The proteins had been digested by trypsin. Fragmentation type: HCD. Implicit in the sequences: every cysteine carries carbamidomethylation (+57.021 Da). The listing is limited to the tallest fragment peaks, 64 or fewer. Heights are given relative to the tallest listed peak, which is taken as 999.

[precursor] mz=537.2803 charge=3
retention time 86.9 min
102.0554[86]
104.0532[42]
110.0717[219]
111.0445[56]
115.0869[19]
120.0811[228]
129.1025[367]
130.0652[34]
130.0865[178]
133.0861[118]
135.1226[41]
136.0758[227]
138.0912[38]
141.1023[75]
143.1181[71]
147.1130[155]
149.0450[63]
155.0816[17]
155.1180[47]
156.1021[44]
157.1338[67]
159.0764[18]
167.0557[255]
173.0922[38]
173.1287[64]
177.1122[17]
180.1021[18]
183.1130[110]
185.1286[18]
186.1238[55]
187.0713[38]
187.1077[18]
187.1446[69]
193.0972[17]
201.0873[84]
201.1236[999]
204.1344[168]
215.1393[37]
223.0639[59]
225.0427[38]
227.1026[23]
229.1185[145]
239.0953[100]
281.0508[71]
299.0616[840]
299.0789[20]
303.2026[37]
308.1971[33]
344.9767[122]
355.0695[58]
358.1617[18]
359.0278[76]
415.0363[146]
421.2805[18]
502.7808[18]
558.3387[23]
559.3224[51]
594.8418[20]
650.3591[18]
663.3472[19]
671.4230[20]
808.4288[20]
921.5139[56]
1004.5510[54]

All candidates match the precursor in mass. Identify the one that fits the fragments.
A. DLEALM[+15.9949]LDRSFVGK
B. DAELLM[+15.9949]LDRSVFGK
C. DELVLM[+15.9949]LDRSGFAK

Answer: A (DLEALM[+15.9949]LDRSFVGK). Number of matched b and y ions: 7 for A, 5 for B and 3 for C.

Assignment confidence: near certain, 99%
Identified fragments:
ion	m/z
y1	147.1130
y2	204.1344
y3	303.2026
y7	808.4288
y8	921.5139
b2	229.1185
b3	358.1617
y1-H2O	129.1025
y1-NH3	130.0865
y2-H2O	186.1238
y2-NH3	187.1077
y9-CH4SO	1004.5510
a2	201.1236
immonium E	102.0554
immonium M	104.0532
immonium F	120.0811